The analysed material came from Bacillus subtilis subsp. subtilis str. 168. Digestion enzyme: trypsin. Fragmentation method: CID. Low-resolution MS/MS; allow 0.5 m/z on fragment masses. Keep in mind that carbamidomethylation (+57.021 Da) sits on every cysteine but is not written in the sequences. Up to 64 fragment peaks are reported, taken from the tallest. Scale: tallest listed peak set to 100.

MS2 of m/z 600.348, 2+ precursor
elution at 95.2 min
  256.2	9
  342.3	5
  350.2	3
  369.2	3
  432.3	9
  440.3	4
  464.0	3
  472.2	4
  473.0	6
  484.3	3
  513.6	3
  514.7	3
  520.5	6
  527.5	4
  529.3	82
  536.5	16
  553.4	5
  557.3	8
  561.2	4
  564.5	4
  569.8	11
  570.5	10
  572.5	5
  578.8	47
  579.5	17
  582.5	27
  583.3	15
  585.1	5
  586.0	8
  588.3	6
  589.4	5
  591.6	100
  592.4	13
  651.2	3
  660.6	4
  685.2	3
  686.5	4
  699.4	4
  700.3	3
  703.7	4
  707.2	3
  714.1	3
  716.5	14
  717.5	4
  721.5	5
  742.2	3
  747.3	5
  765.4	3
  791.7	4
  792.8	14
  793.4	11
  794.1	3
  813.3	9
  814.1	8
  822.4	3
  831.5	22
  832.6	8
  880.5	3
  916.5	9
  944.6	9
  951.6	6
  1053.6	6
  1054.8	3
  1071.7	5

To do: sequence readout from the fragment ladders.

The precursor, m/z 600.348 with charge state 2+, has neutral mass 1198.681 Da.

y series, C-terminal residue first, counted from water plus a proton (19.018):
y ion 440.3: +421.3 = an unread stretch
y ion 553.4: +113.1 = L/I
y ion 716.5: +163.1 = Y
y ion 831.5: +115.0 = D
y ion 944.6: +113.1 = L/I
Taking the last y ion from MH+ leaves 255.1 = tentatively R + V, order unknown

b ladder, starting at 1.007 for a proton, read from the N-terminus:
b2 256.2: +255.2 = tentatively R + V, order unknown
b3 369.2: +113.0 = L/I
b4 484.3: +115.1 = D
b ion 916.5: +432.2 = an unread stretch
b ion 1053.6: +137.1 = H
The whole peptide (MH+ - H2O) lies 128.1 above the last b ion, matching K/Q

b 916.5 plus y 440.3 differs from the neutral mass plus two protons by 156.1 = R

Combined: [255.2]LDYLRH(K/Q). These steps give only the mass of each gap. Read L as L or I.

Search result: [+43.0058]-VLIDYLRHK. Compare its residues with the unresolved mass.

255.2 Da is [+43.0058]-VL, whose residues add up to 255.158.
The whole peptide comes to 1198.682 Da, against 1198.681 measured.

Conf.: 0.85
Marked peaks:
- 256.2: b2
- 369.2: b3
- 440.3: y3
- 484.3: b4
- 529.3: y8^2
- 536.5: y4-NH3
- 553.4: y4
- 591.6: precursor-H2O^2
- 699.4: y5-NH3
- 716.5: y5
- 717.5: y5 M+1
- 831.5: y6
- 832.6: y6 M+1
- 916.5: b7
- 944.6: y7
- 1053.6: b8
- 1054.8: b8 M+1